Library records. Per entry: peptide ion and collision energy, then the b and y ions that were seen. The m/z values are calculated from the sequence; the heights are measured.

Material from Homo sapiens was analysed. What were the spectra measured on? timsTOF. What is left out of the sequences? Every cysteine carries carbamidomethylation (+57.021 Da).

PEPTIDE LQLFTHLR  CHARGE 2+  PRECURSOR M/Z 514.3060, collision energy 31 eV
288.203 478 (y2)
355.234 396 (b3)
425.262 231 (y3)
526.310 494 (y4)
673.378 374 (y5)
740.409 445 (b6)
786.462 1000 (y6)
914.521 385 (y7)

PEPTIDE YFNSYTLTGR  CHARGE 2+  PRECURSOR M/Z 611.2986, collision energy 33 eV
311.139 352 (b2)
333.188 168 (y3)
425.182 303 (b3)
446.272 213 (y4)
512.214 251 (b4)
547.320 736 (y5)
675.277 47 (b5)
710.383 480 (y6)
797.415 574 (y7)
911.458 1000 (y8)
990.457 54 (b8)
1058.526 99 (y9)

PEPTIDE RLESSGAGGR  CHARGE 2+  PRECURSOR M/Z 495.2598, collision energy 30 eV
399.235 1000 (b3)
417.220 520 (y5)
573.299 618 (b5)
591.284 716 (y7)
630.321 500 (b6)
701.358 373 (b7)
720.327 686 (y8)
758.379 647 (b8)
815.401 579 (b9)
833.411 480 (y9)

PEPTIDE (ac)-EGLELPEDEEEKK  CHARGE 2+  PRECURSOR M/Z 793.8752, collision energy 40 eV
275.208 88 (y2)
404.250 169 (y3)
471.209 18 (b4)
533.293 123 (y4)
662.336 129 (y5)
777.362 145 (y6)
810.388 20 (b7)
906.405 78 (y7)
925.415 34 (b8)
1003.458 1000 (y8)
1054.458 14 (b9)
1116.542 145 (y9)
1183.500 38 (b10)
1245.584 40 (y10)
1358.669 32 (y11)
1415.690 6 (y12)

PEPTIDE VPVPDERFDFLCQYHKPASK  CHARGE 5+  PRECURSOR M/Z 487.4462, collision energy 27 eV
296.197 496 (b3)
334.198 826 (y6 2+)
402.235 469 (y4)
530.330 583 (y5)
559.774 644 (y9 2+)
958.510 1000 (y8)

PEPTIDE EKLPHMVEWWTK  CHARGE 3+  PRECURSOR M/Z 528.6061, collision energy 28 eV
368.694 939 (b6 2+)
605.341 878 (b5)
607.295 732 (y9 2+)
727.884 829 (y11 2+)
736.381 549 (b6)
749.362 1000 (y5)
848.430 951 (y6)
979.471 610 (y7)

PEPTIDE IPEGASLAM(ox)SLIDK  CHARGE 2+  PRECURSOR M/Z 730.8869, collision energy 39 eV
397.208 1000 (b4)
468.245 836 (b5)
668.361 179 (b7)
722.375 829 (y6)
793.412 229 (y7)
993.529 250 (y9)
1250.630 457 (y12)
1347.682 364 (y13)

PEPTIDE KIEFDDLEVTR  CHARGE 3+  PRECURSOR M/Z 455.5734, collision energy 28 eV
276.167 842 (y2)
371.229 653 (b3)
375.235 1000 (y3)
504.278 861 (y4)
518.297 198 (b4)
617.362 505 (y5)
633.324 386 (b5)
732.389 436 (y6)
748.351 852 (b6)
861.435 861 (b7)

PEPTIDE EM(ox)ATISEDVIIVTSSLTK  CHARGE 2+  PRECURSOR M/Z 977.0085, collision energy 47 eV
449.170 622 (b4)
636.356 450 (y6)
735.425 225 (y7)
778.329 423 (b7)
848.509 198 (y8)
961.593 369 (y9)
1060.661 1000 (y10)
1175.688 171 (y11)
1391.763 432 (y13)

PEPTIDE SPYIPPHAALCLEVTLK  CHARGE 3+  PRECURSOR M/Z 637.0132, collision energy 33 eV
348.155 1000 (b3)
589.356 504 (y5)
627.847 733 (y11 2+)
660.842 527 (b12 2+)
724.900 718 (y13 2+)
792.404 160 (b7)
862.974 863 (y15 2+)
881.963 626 (b16 2+)
934.478 382 (b9)
1046.591 99 (y9)
1117.629 84 (y10)
1254.688 336 (y11)
1351.740 214 (y12)

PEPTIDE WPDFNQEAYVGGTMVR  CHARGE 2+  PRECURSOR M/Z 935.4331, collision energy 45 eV
284.139 1000 (b2)
399.166 570 (b3)
506.276 302 (y4)
546.235 295 (b4)
563.297 671 (y5)
620.318 846 (y6)
660.278 570 (b5)
719.387 604 (y7)
788.336 208 (b6)
882.450 564 (y8)
917.379 383 (b7)
953.487 389 (y9)
988.416 550 (b8)
1082.530 161 (y10)
1210.589 362 (y11)